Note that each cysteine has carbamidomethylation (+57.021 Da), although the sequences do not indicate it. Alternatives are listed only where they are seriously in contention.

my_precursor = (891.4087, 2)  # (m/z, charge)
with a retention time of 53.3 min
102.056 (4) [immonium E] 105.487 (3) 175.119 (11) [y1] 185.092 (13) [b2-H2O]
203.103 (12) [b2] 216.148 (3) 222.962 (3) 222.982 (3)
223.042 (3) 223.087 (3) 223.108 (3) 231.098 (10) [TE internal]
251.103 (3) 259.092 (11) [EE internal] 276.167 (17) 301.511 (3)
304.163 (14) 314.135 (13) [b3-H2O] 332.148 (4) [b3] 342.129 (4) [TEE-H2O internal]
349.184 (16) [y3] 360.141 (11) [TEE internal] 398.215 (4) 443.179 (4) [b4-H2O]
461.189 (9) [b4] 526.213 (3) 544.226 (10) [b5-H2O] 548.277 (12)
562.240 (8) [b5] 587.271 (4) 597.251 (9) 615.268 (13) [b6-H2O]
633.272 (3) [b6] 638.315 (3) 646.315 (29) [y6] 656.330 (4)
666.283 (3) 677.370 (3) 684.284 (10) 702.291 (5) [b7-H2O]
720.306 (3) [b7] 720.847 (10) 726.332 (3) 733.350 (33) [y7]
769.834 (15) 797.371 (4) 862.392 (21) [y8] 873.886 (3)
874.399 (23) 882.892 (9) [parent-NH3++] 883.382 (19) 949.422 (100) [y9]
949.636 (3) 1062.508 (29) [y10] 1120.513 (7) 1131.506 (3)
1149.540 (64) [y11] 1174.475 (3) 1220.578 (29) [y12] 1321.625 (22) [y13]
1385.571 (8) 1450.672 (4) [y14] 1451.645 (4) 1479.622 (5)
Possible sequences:
* TTEETASISESPAESSR	0.99
Chemical formula: C70H116N20O34 | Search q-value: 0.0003 | Protein match: Ubiquitin carboxyl-terminal hydrolase MINDY (FAM188A, A0A8V0XPT6) | Position in protein: 114-130 | Precursor neutral mass: 1780.803 Da | Stretches of unproven order: P12-E14

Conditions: Sample conditions: organism: Gallus gallus; fraction: high-pH fraction 7. The digest was prepared with trypsin. Instrument: Q Exactive (fragmentation by HCD).